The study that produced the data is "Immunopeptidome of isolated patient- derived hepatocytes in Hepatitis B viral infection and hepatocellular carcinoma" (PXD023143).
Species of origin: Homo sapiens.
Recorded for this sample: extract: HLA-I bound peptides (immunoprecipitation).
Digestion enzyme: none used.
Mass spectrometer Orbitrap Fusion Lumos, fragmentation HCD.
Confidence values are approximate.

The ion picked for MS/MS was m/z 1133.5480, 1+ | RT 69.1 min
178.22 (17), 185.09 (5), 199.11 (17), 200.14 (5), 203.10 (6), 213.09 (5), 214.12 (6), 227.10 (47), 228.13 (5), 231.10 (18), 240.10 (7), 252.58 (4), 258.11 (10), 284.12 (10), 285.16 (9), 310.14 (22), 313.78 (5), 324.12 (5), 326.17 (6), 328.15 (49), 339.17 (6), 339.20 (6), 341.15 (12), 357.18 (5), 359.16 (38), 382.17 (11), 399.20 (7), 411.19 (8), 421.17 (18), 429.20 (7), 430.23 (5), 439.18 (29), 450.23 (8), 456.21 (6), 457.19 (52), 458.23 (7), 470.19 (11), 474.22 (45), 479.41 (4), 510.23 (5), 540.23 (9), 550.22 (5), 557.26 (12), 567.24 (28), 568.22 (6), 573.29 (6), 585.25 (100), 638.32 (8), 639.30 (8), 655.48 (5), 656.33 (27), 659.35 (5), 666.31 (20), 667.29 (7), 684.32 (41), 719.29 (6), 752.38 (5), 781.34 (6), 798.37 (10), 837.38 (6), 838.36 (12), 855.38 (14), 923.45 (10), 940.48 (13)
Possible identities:
- PETEQVNGLF (0.99)
Modified residues: none
Elemental formula: C50H76N12O18
Precursor error: +0.6 ppm
Protein: C-1-tetrahydrofolate synthase, cytoplasmic (MTHFD1, P11586)
Organism: Homo sapiens
Neutral mass: 1132.541 Da
Residues the ladder does not order: P1-E2, L9-F10
Peaks accounted for:
mz,ion
450.23,y4+
227.10,b2+
328.15,b3+
457.19,b4+
585.25,b5+
684.32,b6+
798.37,b7+
855.38,b8+
567.24,b5-H2O+
568.22,b5-NH3+
666.31,b6-H2O+
667.29,b6-NH3+
781.34,b7-NH3+
837.38,b8-H2O+
838.36,b8-NH3+
199.11,a2+
429.20,a4+
557.26,a5+
656.33,a6+
200.14,internal-QV-CO
203.10,internal-ET-CO
213.09,internal-ET-H2O
214.12,internal-VN
228.13,internal-QV
231.10,internal-ET
240.10,internal-EQ-H2O
258.11,internal-EQ
285.16,internal-NGL
339.17,internal-EQV-H2O
341.15,internal-TEQ-H2O
357.18,internal-EQV
359.16,internal-TEQ
399.20,internal-QVNG
458.23,internal-TEQV